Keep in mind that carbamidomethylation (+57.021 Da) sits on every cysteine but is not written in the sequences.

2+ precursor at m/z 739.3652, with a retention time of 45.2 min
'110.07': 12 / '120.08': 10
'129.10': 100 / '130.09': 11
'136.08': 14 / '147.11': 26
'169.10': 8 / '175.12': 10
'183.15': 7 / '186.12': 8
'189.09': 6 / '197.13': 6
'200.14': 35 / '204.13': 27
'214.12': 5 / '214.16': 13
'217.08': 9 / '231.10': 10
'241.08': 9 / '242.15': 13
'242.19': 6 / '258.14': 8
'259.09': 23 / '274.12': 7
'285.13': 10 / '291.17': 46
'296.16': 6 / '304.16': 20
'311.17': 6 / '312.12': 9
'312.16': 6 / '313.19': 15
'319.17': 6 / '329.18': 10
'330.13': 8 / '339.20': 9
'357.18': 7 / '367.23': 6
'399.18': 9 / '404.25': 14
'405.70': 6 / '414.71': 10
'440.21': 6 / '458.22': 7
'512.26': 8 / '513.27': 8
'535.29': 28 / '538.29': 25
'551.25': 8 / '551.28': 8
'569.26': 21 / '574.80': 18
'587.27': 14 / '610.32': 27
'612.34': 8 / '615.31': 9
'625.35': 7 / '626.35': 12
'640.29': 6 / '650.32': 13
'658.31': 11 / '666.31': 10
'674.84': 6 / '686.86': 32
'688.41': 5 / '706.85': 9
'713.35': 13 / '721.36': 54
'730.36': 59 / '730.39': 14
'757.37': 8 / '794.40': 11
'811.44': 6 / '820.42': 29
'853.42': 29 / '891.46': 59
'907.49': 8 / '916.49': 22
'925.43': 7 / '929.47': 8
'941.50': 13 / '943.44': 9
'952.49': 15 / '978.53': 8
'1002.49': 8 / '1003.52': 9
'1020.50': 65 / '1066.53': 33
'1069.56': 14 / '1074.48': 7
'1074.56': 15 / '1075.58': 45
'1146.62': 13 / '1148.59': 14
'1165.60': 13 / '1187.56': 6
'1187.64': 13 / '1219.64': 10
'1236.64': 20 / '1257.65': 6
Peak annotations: 129.10 -> y1-H2O, 130.09 -> y1-NH3, 147.11 -> y1, 186.12 -> y2-H2O, 200.14 -> internal-AK, 204.13 -> y2, 231.10 -> a2, 241.08 -> b2-H2O, 258.14 -> internal-KE, 259.09 -> b2, 291.17 -> y3, 311.17 -> internal-EAK-H2O, 312.12 -> b3-H2O, 329.18 -> internal-EAK, 330.13 -> b3, 357.18 -> internal-AVAD, 404.25 -> y4, 405.70 -> b8-H2O++, 414.71 -> b8++, 440.21 -> b4-H2O, 458.22 -> b4, 535.29 -> y5, 569.26 -> b5-H2O, 574.80 -> y11++, 587.27 -> b5, 610.32 -> y12++, 640.29 -> b6-H2O, 650.32 -> y6, 658.31 -> b6, 666.31 -> b13++, 674.84 -> y13++, 721.36 -> y7, 730.36 -> parent-H2O++, 757.37 -> b7, 820.42 -> y8, 891.46 -> y9, 925.43 -> b9-H2O, 943.44 -> b9, 1002.49 -> y10-H2O, 1020.50 -> y10, 1074.48 -> b10, 1148.59 -> y11, 1187.56 -> b11, 1219.64 -> y12
Assignment: EEAKEAVADMLSGK, high, 99%
Formula: C61H104N16O24S
Monoisotopic mass: 1476.7130 Da
Precursor error: +1.9 ppm
Explained intensity: 56%
Backbone bonds with an ion: 13 of 13
From protein: Phosphoribosylamine--glycine ligase (purD, A0AA86DZ39)
Neutral mass: 1476.716 Da
Likely also present: QLAVNVNGSYIGSR/2 at m/z 739.39, with 175.12 -> y1, 242.15 -> b2, 313.19 -> b3, 319.17 -> y3, 853.42 -> y8, 952.49 -> y9, 1066.53 -> y10, 1165.60 -> y11, 1236.64 -> y12

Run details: Species listed for the study: Sulfurospirillum multivorans and Sulfurospirillum cavolei NBRC 109482. Conditions of this sample: material: cells; extract: crude extract, short SDS gel cleanup. Protein cleavage by trypsin. The instrument was Orbitrap Fusion, and the fragmentation method was HCD.